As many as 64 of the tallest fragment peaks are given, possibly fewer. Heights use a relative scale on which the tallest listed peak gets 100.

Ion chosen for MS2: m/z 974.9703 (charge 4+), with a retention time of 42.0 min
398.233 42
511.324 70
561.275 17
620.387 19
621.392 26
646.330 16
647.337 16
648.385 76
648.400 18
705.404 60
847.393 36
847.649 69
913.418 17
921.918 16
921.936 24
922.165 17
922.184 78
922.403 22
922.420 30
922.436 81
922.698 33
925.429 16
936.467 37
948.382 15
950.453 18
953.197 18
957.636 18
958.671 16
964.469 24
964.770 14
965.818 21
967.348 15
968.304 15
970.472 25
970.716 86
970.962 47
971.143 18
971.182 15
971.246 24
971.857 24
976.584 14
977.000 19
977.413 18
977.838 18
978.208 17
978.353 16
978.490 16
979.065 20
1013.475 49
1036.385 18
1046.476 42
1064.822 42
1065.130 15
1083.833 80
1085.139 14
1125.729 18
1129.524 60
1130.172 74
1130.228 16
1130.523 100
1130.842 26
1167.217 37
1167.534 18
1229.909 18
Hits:
1) VLGQLHGGPSSCSATGTNRSDQYGRVFTSWTGGGAAASR [weak, 60%]
Ion assignments:
398.233 42 b4
511.324 70 b5
561.275 17 y12(2+)
620.387 19 a6
621.392 26 n/a
646.330 16 y8
647.337 16 n/a
648.385 76 b6
648.400 18 n/a
705.404 60 b7
847.393 36 n/a
847.649 69 n/a
913.418 17 n/a
921.918 16 n/a
921.936 24 y37(4+)
922.165 17 n/a
922.184 78 y37(4+) iso1
922.403 22 n/a
922.420 30 n/a
922.436 81 y37(4+) iso2
922.698 33 n/a
925.429 16 n/a
936.467 37 y18(2+)
948.382 15 n/a
950.453 18 n/a
953.197 18 n/a
957.636 18 n/a
958.671 16 n/a
964.469 24 n/a
964.770 14 n/a
965.818 21 n/a
967.348 15 n/a
968.304 15 n/a
970.472 25 prec-H2O(4+)
970.716 86 prec-NH3(4+)
970.962 47 prec-NH3(4+) iso1
971.143 18 n/a
971.182 15 n/a
971.246 24 n/a
971.857 24 n/a
976.584 14 n/a
977.000 19 n/a
977.413 18 n/a
977.838 18 n/a
978.208 17 n/a
978.353 16 n/a
978.490 16 n/a
979.065 20 n/a
1013.475 49 b21(2+)
1036.385 18 n/a
1046.476 42 n/a
1064.822 42 y32(3+)
1065.130 15 n/a
1083.833 80 y33(3+)
1085.139 14 n/a
1125.729 18 n/a
1129.524 60 y34(3+)
1130.172 74 n/a
1130.228 16 n/a
1130.523 100 n/a
1130.842 26 n/a
1167.217 37 y35(3+)
1167.534 18 n/a
1229.909 18 n/a

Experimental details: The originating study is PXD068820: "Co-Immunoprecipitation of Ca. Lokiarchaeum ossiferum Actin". The sample comes from Candidatus Lokiarchaeum ossiferum. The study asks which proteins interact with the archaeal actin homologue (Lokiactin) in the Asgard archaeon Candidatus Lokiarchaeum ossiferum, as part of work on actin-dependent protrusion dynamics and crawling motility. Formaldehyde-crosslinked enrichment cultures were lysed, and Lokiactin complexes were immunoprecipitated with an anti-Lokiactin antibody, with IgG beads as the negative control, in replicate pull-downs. Recorded for this sample: material: formaldehyde-crosslinked cell lysate; treatment: IgG beads (control); extract: immunoprecipitation, on-bead digest. Digestion protease: trypsin. Source instrument: timsTOF HT.